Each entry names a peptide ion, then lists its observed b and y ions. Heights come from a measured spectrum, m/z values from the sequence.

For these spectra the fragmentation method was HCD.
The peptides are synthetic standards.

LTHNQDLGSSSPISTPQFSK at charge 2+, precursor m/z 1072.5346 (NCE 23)
234.145 = 38 "y2"
352.198 = 62 "b3"
381.213 = 50 "y3"
466.241 = 38 "b4"
594.299 = 125 "b5"
606.325 = 1000 "y5"
707.372 = 162 "y6"
709.326 = 288 "b6"
794.404 = 350 "y7"
822.410 = 350 "b7"
879.432 = 150 "b8"
896.939 = 50 "y17²⁺"
955.966 = 62 "b18²⁺"
965.469 = 950 "y18²⁺"
966.464 = 137 "b9"
999.482 = 162 "b19²⁺"
1004.541 = 450 "y9"
1053.496 = 125 "b10"
1091.573 = 213 "y10"
1140.528 = 225 "b11"
1178.605 = 50 "y11"
1265.637 = 150 "y12"
1322.659 = 275 "y13"
1350.665 = 250 "b13"
1435.743 = 150 "y14"
1437.697 = 62 "b14"
1538.745 = 275 "b15"

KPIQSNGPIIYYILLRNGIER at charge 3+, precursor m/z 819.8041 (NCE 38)
175.119 = 1000 "y1"
209.126 = 140 "y3²⁺"
226.155 = 250 "b2"
304.162 = 80 "y2"
339.239 = 180 "b3"
474.267 = 200 "y4"
588.310 = 150 "y5"
705.399 = 130 "y11²⁺"
761.941 = 120 "y12²⁺"
867.009 = 150 "y14²⁺"
895.520 = 320 "y15²⁺"
935.531 = 100 "b9"
952.541 = 230 "y16²⁺"
996.057 = 540 "y17²⁺"
1060.087 = 420 "y18²⁺"
1116.629 = 230 "y19²⁺"
1165.155 = 210 "y20²⁺"

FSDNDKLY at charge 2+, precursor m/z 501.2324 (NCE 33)
182.081 = 1000 "y1"
235.108 = 640 "b2"
295.165 = 190 "y2"
350.135 = 70 "b3"
410.695 = 20 "b7²⁺"
423.260 = 410 "y3"
464.178 = 40 "b4"
538.287 = 200 "y4"
579.205 = 250 "b5"
652.330 = 310 "y5"
707.299 = 120 "b6"
767.357 = 520 "y6"
820.384 = 300 "b7"
854.389 = 990 "y7"

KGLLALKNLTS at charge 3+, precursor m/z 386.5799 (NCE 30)
106.050 = 1000 "y1"
186.124 = 40 "b2"
207.098 = 110 "y2"
299.208 = 350 "b3"
362.758 = 40 "b7²⁺"
412.292 = 480 "b4"
419.779 = 230 "b8²⁺"
476.321 = 150 "b9²⁺"
483.329 = 530 "b5"
562.320 = 120 "y5"
596.413 = 440 "b6"
675.404 = 40 "y6"
724.508 = 330 "b7"
838.551 = 60 "b8"

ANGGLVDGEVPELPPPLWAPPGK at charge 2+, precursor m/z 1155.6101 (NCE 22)
398.240 = 350 "y4"
469.277 = 80 "y5"
512.283 = 30 "b6"
627.310 = 20 "b7"
813.374 = 100 "b9"
912.442 = 570 "b10"
962.546 = 30 "y9"
1059.599 = 770 "y10"
1138.537 = 80 "b12"
1172.683 = 20 "y11"
1251.622 = 450 "b13"
1348.674 = 20 "b14"
1398.778 = 1000 "y13"
1497.846 = 140 "y14"
1683.911 = 60 "y16"
1798.937 = 70 "y17"
1912.980 = 180 "b19"

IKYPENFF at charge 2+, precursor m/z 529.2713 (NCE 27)
166.086 = 1000 "y1"
242.186 = 50 "b2"
313.155 = 140 "y2"
405.250 = 240 "b3"
446.732 = 50 "b7²⁺"
631.345 = 70 "b5"
653.293 = 200 "y5"
745.388 = 390 "b6"
816.356 = 50 "y6"
892.456 = 680 "b7"

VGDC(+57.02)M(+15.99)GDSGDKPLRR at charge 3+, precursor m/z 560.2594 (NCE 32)
157.097 = 130 "b2"
175.119 = 60 "y1"
271.182 = 70 "y4²⁺"
272.124 = 80 "b3"
335.230 = 420 "y5²⁺"
464.770 = 380 "y8²⁺"
522.283 = 80 "y9²⁺"
541.357 = 70 "y4"
550.794 = 510 "y10²⁺"
624.312 = 290 "y11²⁺"
669.452 = 130 "y5"
704.327 = 380 "y12²⁺"
761.840 = 300 "y13²⁺"
790.351 = 1000 "y14²⁺"
1010.319 = 50 "b10"

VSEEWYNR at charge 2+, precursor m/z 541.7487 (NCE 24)
175.119 = 110 "y1"
187.108 = 500 "b2"
289.162 = 140 "y2"
316.150 = 110 "b3"
319.656 = 90 "y4²⁺"
445.193 = 140 "b4"
448.698 = 100 "y6²⁺"
452.225 = 500 "y3"
492.215 = 180 "y7²⁺"
631.272 = 70 "b5"
638.305 = 670 "y4"
767.347 = 690 "y5"
896.390 = 850 "y6"
983.422 = 1000 "y7"

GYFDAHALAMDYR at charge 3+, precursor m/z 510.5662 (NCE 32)
175.119 = 60 "y1"
221.092 = 108 "b2"
338.182 = 1000 "y2"
453.209 = 72 "y3"
488.737 = 205 "y8²⁺"
524.256 = 108 "y9²⁺"
581.769 = 108 "y10²⁺"
584.250 = 84 "y4"
655.287 = 506 "y5"
768.371 = 289 "y6"
839.408 = 410 "y7"
976.467 = 48 "y8"
1047.504 = 12 "y9"

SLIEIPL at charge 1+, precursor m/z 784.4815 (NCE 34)
132.102 = 230 "y1"
201.123 = 130 "b2"
229.155 = 1000 "y2"
314.207 = 390 "b3"
443.250 = 330 "b4"
556.334 = 90 "b5"

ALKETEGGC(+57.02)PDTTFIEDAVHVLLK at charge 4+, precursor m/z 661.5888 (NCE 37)
147.113 = 510 "y1"
185.128 = 410 "b2"
260.197 = 390 "y2"
305.208 = 90 "y5²⁺"
313.223 = 90 "b3"
373.281 = 410 "y3"
390.261 = 60 "y7²⁺"
393.703 = 60 "b8²⁺"
442.266 = 230 "b4"
447.774 = 70 "y8²⁺"
472.349 = 340 "y4"
512.295 = 110 "y9²⁺"
543.314 = 180 "b5"
566.642 = 50 "y15³⁺"
568.837 = 160 "y10²⁺"
609.408 = 730 "y5"
642.372 = 100 "y11²⁺"
672.356 = 250 "b6"
692.895 = 80 "y12²⁺"
708.477 = 270 "y6"
729.378 = 130 "b7"
743.419 = 50 "y13²⁺"
779.514 = 310 "y7"
786.399 = 380 "b8"
849.459 = 170 "y15²⁺"
894.541 = 530 "y8"
946.430 = 160 "b9"
1023.583 = 1000 "y9"
1136.667 = 580 "y10"
1283.736 = 270 "y11"
1384.783 = 80 "y12"
1485.831 = 70 "y13"

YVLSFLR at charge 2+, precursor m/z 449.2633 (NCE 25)
175.119 = 20 "y1"
263.139 = 290 "b2"
318.197 = 20 "y5²⁺"
376.223 = 10 "b3"
435.271 = 40 "y3"
522.303 = 230 "y4"
635.388 = 1000 "y5"
734.456 = 80 "y6"